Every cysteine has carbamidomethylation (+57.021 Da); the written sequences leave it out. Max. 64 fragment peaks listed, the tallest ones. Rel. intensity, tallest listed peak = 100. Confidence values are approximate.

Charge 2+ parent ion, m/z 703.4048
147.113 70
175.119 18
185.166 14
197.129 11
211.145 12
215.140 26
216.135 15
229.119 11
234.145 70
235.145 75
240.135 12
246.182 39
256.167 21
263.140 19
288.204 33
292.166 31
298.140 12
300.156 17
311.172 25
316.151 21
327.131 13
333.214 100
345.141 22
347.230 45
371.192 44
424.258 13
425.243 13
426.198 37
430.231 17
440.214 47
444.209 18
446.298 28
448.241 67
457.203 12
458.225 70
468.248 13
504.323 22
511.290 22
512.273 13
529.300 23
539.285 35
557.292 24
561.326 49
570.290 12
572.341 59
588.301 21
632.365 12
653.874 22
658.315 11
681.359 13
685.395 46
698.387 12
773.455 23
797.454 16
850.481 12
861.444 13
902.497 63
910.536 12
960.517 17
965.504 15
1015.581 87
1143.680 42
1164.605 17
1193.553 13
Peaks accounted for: 147.11 y1 +K, 234.15 y2 +S, 347.23 y3 +L, 446.30 y4 +V, 773.46 y7 +NNV, 902.50 y8 +E, 1015.58 y9 +L, 1143.68 y10 +K, 572.34 y10²⁺, 653.87 y11²⁺ +Y, 263.14 b2 +VY, 504.32 b4 +KL, 861.44 b7 +ENN, 960.52 b8 +V, 216.14 y2-H2O, 235.15 a2, 457.20 ENNV internal
Proposed peptides: {"VYKLENNVVLSK": 0.99}
PTMs: none
Molecular formula: C64H108N16O19
Calculated monoisotopic mass: 1404.7977 Da
Intensity explained: 37%
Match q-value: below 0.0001
Order not fixed by the main ion series: none

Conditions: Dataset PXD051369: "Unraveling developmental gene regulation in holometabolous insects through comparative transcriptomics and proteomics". This sample is of Bombyx mori origin. Sample conditions: material: whole animal; time: pupa, day 3 post-pupation; stage: pupa. Cleaved with trypsin. The mass spectrometer used was Orbitrap Exploris 480, with HCD as the fragmentation method.